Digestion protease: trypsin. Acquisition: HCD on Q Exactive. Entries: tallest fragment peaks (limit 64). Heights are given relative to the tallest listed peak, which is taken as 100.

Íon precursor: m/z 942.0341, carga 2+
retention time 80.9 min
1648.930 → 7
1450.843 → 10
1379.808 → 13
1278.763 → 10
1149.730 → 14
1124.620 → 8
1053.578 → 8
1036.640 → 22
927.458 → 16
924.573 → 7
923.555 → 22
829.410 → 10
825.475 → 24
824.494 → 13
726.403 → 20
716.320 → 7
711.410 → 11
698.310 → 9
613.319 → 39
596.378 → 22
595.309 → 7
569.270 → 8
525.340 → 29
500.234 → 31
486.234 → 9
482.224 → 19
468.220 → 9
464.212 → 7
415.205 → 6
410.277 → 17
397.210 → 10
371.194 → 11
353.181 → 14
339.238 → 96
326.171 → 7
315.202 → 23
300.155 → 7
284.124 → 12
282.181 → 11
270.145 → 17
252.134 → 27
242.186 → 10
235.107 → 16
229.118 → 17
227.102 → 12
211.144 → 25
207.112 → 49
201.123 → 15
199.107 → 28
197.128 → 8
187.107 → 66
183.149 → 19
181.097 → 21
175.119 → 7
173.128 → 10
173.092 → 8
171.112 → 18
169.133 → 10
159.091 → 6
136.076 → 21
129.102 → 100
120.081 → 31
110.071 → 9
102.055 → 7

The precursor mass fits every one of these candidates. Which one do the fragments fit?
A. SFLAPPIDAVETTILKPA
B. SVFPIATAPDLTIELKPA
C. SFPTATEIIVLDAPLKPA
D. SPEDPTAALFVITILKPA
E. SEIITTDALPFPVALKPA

Choose C, SFPTATEIIVLDAPLKPA.

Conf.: 99%
Annotated peaks: imm(E) (102.055) | imm(F) (120.081) | y2 (187.107) | a2 (207.112) | b2 (235.107) | int PTA-18 (252.134) | int PTA (270.145) | int APL (282.181) | int DAP (284.124) | int LDA (300.155) | y3 (315.202) | int PLK (339.238) | int PTAT (371.194) | int LDAP (397.210) | y4-18 (410.277) | b4-18 (415.205) | b5-18 (486.234) | int PTATE (500.234) | y5 (525.340) | y6 (596.378) | int PTATEI (613.319) | y7 (711.410) | b7-18 (716.320) | y8 (824.494) | b8-18 (829.410) | y9 (923.555) | y10 (1036.640) | y11 (1149.730) | y12 (1278.763) | y13 (1379.808) | y14 (1450.843) | y16 (1648.930)